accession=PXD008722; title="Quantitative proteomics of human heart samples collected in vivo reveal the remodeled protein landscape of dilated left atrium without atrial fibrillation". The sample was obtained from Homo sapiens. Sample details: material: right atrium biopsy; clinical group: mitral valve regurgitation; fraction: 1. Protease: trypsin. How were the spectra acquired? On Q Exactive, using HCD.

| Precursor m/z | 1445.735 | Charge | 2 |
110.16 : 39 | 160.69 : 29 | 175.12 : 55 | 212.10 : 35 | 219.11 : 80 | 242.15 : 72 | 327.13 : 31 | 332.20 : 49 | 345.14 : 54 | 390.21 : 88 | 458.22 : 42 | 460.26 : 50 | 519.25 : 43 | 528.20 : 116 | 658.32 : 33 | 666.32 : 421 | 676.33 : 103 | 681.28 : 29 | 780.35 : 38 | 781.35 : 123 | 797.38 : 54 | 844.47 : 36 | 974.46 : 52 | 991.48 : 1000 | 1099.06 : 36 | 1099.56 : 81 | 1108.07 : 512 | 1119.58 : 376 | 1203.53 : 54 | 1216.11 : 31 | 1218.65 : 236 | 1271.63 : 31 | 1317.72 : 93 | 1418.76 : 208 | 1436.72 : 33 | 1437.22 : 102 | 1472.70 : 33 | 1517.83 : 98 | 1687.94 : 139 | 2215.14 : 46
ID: FAIQTDPNSNDGLVTVVKPIDFETNR
Conf.: firm
Modifications: none
Calculated monoisotopic mass: 2889.4509 Da
Matched intensity: 96%
Cleavages seen: 17 of 25
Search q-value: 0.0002
Protein match: Cadherin-2 (CDH2, P19022)
Residues: 431-456
Organism: Homo sapiens
Measured neutral mass: 2889.455 Da
Annotated peaks: y1 = 175.12, internal PN = 212.10, b2 = 219.11, internal IQ = 242.15, internal DPN = 327.13, b3 = 332.20, internal QTD = 345.14, y3 = 390.21, internal IQTD = 458.22, b4 = 460.26, y4 = 519.25, internal PNSND = 528.20, b6-H2O = 658.32, y5 = 666.32, b6 = 676.33, y6 = 781.35, y15(2+) = 844.47, b9 = 974.46, y8 = 991.48, y20-H2O(2+) = 1099.06, y20-NH3(2+) = 1099.56, y20(2+) = 1108.07, y9 = 1119.58, b11 = 1203.53, y22(2+) = 1216.11, y10 = 1218.65, y23-NH3(2+) = 1271.63, y11 = 1317.72, y12 = 1418.76, precursor-H2O(2+) = 1436.72, precursor-NH3(2+) = 1437.22, b14 = 1472.70, y13 = 1517.83, y15 = 1687.94, y20 = 2215.14